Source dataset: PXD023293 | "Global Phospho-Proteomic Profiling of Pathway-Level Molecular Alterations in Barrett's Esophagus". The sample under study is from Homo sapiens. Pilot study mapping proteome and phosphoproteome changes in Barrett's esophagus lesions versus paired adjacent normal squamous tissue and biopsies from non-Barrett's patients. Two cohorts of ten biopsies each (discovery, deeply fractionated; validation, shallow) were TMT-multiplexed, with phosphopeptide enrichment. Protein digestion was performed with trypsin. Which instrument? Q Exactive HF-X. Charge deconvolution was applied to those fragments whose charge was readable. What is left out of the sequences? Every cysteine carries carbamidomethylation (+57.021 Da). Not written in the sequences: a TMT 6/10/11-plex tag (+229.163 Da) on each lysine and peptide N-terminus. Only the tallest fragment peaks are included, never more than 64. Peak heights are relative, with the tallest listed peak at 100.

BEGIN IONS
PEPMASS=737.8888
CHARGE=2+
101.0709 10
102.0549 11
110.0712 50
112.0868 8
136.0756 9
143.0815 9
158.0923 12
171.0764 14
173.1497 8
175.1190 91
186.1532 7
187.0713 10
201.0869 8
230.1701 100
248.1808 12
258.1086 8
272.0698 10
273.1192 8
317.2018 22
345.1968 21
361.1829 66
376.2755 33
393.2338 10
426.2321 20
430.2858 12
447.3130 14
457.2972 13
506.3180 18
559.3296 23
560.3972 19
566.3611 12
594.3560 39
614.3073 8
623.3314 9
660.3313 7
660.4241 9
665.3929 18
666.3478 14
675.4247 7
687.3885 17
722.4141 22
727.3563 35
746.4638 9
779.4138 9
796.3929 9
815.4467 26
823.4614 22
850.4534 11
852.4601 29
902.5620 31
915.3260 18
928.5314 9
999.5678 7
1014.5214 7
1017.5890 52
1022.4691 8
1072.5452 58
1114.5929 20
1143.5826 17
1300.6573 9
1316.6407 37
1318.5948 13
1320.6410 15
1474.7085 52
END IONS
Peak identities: 101.0709 (imm. Q) | 102.0549 (imm. E) | 112.0868 (imm. R-NH3) | 158.0923 (y1-NH3) | 175.1190 (y1) | 230.1701 (intact tag) | 258.1086 (internal ADA) | 273.1192 (y2-NH3) | 317.2018 (b1) | 361.1829 (y3) | 430.2858 (b2) | 559.3296 (b3) | 660.3313 (y6) | 687.3885 (b4) | 815.4467 (b5) | 928.5314 (b6) | 999.5678 (b7) | 1114.5929 (b8) | 1300.6573 (b10)
What it could be:
#1 SLEQQLADADR (99%)
Precursor error: +0.3 ppm
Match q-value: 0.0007
Organism: Homo sapiens